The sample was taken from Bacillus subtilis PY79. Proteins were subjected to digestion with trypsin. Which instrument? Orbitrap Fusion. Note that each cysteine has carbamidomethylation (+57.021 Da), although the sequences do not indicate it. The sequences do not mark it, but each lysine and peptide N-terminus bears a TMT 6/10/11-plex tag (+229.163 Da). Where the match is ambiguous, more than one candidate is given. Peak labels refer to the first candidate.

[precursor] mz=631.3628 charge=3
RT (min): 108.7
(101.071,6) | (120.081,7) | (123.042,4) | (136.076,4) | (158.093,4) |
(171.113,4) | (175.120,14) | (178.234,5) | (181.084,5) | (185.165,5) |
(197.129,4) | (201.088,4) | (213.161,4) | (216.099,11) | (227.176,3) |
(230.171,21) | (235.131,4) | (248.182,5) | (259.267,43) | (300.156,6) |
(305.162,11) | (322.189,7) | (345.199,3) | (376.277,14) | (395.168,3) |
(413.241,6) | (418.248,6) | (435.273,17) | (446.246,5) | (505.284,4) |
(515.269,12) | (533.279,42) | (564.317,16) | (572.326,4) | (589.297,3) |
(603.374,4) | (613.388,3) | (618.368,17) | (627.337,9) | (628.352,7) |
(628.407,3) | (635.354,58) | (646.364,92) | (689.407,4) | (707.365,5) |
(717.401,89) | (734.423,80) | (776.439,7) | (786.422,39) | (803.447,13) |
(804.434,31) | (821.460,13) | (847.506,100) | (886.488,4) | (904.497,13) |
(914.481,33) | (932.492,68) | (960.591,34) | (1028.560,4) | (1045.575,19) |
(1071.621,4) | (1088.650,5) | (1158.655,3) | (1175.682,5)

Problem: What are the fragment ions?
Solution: y1 +R 175.120, y2 +F 322.189, y3 +L 435.273, y4 +E 564.317, y5 +A 635.354, y6 +V 734.423, y7 +L 847.506, y8 +I 960.591, y9 +Q 1088.650, y10 +S 1175.682, b1 +D 345.199, b2 +T 446.246, b3 +S 533.279, b4 +L 646.364, b5 +A 717.401, b6 +S 804.434, b7 +Q 932.492, b8 +I 1045.575, b9 +L 1158.655, y1-NH3 158.093, y2-NH3 305.162, y9-NH3 1071.621, b3-H2O 515.269, b4-H2O 628.352, b6-H2O 786.422, b7-H2O 914.481, a2 418.248, a3 505.284, a4 618.368, a5 689.407, a6 776.439, a7 904.497, internal-VA 171.113, internal-LV-CO 185.165, internal-AE 201.088, internal-LV 213.161, internal-SQ 216.099, internal-IL 227.176, internal-VAE 300.156, internal-LVAE 413.241, Q immonium 101.071, F immonium 120.081, intact tag 230.171

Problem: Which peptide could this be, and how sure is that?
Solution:
- DTSLASQILVAELFR [0.99]

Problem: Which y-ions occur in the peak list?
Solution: y1, y2, y3, y4, y5, y6, y7, y8, y9 and y10.